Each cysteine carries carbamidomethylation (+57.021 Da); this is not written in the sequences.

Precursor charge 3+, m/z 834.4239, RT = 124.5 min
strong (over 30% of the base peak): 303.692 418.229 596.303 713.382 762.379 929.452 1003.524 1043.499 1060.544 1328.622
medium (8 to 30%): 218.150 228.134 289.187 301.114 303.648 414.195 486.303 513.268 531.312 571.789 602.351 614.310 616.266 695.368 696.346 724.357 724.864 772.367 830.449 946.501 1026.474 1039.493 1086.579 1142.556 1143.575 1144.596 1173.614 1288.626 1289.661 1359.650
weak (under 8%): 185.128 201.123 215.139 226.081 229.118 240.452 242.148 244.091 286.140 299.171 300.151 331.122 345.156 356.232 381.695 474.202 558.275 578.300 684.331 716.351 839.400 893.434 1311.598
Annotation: 218.150 = y2 +AK, 289.187 = y3 +A, 418.229 = y4 +E, 531.312 = y5 +L, 602.351 = y6 +A, 762.379 = y7 +C, 381.695 = y7++, 946.501 = y9 +LA, 1003.524 = y10 +G, 1060.544 = y11 +G, 513.268 = b5, 614.310 = b6 +T, 713.382 = b7 +V, 929.452 = b9 +SE, 1043.499 = b10 +N, 1142.556 = b11 +V, 1328.622 = b13 +AD, 201.123 = y2-NH3, 596.303 = b6-H2O, 695.368 = b7-H2O, 1026.474 = b10-NH3, 1311.598 = b13-NH3, 185.128 = int. LA, 215.139 = int. LT, 226.081 = int. EN-H2O, 228.134 = int. LGG, 229.118 = int. DL, 242.148 = int. QL, 244.091 = int. EN, 286.140 = int. VAD, 299.171 = int. GQL, 301.114 = int. N[Deamidated]GQ, 331.122 = int. SEN, 345.156 = int. LAC, 414.195 = int. N[Deamidated]GQL, 474.202 = int. CALE
Leading candidate: VN[Deamidated]GQLTVSENVADLGGLACALEAAK - 0.95; VNGQ[Deamidated]LTVSENVADLGGLACALEAAK - 0.05
The fragments leave the site open.
Elemental formula: C105H177N29O39S
Error: +0.8 ppm
Matched intensity: 72%
Measured neutral mass: 2500.250 Da
Order not fixed by the main ion series: V1-L5, S8-E9, A12-D13, L17-A18, A24-K25

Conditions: The sample derives from Streptococcus mutans serotype C. Conditions of this sample: material: cytoplasmic membrane; medium: Terleckyj defined medium; genotype: wild type. Digestion of the proteins employed trypsin. Spectra from Q Exactive HF.